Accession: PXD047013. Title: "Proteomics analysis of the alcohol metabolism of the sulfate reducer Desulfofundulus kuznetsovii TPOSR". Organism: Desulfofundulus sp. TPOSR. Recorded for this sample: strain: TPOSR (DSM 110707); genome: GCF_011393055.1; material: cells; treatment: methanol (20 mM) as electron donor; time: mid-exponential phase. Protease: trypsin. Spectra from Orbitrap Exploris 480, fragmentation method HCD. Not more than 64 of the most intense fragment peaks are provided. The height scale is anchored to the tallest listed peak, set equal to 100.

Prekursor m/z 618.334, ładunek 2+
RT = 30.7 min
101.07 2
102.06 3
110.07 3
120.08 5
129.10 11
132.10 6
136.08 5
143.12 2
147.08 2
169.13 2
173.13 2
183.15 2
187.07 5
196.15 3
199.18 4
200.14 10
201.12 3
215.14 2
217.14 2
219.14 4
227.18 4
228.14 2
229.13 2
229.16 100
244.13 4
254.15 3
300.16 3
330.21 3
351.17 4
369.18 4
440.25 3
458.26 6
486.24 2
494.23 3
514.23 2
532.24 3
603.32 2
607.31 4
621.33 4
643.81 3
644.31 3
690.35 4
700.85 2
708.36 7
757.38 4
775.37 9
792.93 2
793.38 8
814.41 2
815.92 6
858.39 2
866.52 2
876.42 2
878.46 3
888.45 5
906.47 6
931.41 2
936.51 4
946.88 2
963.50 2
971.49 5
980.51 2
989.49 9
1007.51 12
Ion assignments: y1 at 132.10 | y2 at 229.16 | y3 at 330.21 | y8 at 936.51 | b2 at 187.07 | b3 at 300.16 | b7 at 793.38 | b8 at 906.47 | b9 at 1007.51 | b4-18 at 369.18 | b5-18 at 532.24 | b7-18 at 775.37 | b8-18 at 888.45 | b9-18 at 989.49 | a1 at 102.06 | a8 at 878.46 | int(IS-28) at 173.13 | int(IS) at 201.12 | int(IT) at 215.14 | int(KD) at 244.13 | int(KDIT) at 458.26 | int(SYKD) at 494.23 | Imm-Y at 136.08
Potential peptides:
#1 EGISYKDITPL - 0.99
Modifications: none | Intensity explained: 60% | Bond coverage: 6 of 10 | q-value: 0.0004 | From protein: Adenine phosphoribosyltransferase (apt, A0A1M6LXN9) | Peptide ends: one end was not made by the enzyme